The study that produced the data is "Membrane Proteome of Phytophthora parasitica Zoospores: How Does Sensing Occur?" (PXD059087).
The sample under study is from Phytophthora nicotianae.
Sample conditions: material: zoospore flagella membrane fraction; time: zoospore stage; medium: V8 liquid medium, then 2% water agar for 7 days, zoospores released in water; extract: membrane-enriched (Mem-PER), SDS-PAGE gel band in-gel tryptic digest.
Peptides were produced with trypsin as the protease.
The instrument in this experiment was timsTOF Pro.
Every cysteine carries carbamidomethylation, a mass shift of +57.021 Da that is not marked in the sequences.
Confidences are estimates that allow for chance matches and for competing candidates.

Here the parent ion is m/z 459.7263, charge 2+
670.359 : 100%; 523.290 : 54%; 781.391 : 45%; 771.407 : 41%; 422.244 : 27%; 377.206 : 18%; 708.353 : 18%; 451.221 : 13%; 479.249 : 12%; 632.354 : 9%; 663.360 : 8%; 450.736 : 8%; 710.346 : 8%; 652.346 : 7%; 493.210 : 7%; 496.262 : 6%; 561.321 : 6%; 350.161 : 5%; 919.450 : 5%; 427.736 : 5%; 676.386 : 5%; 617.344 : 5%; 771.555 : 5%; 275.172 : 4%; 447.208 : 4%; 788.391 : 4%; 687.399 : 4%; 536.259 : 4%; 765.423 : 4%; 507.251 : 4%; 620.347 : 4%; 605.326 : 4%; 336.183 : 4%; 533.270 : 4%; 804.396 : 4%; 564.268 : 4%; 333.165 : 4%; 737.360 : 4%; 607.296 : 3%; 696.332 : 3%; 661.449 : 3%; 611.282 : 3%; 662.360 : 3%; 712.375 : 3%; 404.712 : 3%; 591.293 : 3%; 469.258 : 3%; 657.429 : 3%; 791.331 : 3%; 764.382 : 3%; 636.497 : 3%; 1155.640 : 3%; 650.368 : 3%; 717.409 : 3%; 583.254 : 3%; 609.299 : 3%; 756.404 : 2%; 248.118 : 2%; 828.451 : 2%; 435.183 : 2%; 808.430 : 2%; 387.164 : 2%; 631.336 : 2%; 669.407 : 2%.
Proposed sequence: M[Oxidation]TFTFGAK [near certain]
Theoretical neutral mass: 917.4317 Da | Mass error: +6.9 ppm | Intensity explained: 46% | Bonds covered: 5 of 7 | Precursor neutral mass: 917.438 Da | Order not fixed by the main ion series: G6-K8
Peak labels: y3 at 275.172, y7-H2O²⁺ at 377.206, y4 at 422.244, y5 at 523.290, y6-H2O at 652.346, y6 at 670.359, y7 at 771.407